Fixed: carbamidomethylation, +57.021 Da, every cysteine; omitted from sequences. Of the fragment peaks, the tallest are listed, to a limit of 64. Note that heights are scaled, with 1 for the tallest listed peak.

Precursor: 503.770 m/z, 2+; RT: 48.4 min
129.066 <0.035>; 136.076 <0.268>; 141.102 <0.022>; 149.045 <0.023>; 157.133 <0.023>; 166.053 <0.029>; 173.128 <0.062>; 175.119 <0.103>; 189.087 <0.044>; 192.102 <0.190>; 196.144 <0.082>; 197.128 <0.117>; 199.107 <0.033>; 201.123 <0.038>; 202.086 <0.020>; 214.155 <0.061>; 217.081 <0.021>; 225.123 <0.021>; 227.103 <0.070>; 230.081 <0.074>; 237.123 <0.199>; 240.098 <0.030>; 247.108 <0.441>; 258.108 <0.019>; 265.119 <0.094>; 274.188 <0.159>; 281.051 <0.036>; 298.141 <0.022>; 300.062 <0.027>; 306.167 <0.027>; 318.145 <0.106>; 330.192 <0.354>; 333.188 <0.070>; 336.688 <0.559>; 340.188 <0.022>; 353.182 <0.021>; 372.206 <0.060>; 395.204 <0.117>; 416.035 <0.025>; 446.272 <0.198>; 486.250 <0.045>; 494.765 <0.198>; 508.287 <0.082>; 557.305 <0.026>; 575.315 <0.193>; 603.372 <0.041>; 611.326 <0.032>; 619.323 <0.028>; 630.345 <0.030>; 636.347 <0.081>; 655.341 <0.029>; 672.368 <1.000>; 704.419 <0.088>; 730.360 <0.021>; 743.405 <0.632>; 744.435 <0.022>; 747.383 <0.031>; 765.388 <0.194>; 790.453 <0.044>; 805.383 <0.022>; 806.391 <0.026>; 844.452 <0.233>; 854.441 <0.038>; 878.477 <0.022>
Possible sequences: {"QIEQLGYR": 0.99}
Elemental formula: C44H71N13O14 | Matched intensity: 17% | Backbone bonds with an ion: 6 of 7 | Protein: Probable metallo-hydrolase Rv2300c (Rv2300c, P9WLD7) | Residues: 119-126 | Organism: Mycobacterium tuberculosis
Assignments: 175.119: y1; 395.204: y3; 508.287: y4; 636.347: y5; 765.388: y6; 878.477: y7; 619.323: y5-NH3; 747.383: y6-H2O; 225.123: b2-NH3; 353.182: b3-H2O; 214.155: a2; 494.765: precursor-H2O^2; 136.076: imm Y
Probably co-isolated: YTAPEISAR/2 at m/z 504.26, with 265.119: b2; 333.188: y3; 446.272: y4; 575.315: y5; 672.368: y6; 743.405: y7; 844.452: y8

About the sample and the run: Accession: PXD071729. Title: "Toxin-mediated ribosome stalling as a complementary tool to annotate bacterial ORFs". Species of origin: Mycobacterium tuberculosis H37Rv. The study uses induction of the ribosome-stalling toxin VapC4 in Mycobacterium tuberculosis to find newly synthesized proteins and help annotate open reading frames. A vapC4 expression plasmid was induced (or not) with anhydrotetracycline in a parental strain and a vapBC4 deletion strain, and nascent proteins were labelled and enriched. Protease: trypsin. The instrument was Orbitrap Eclipse.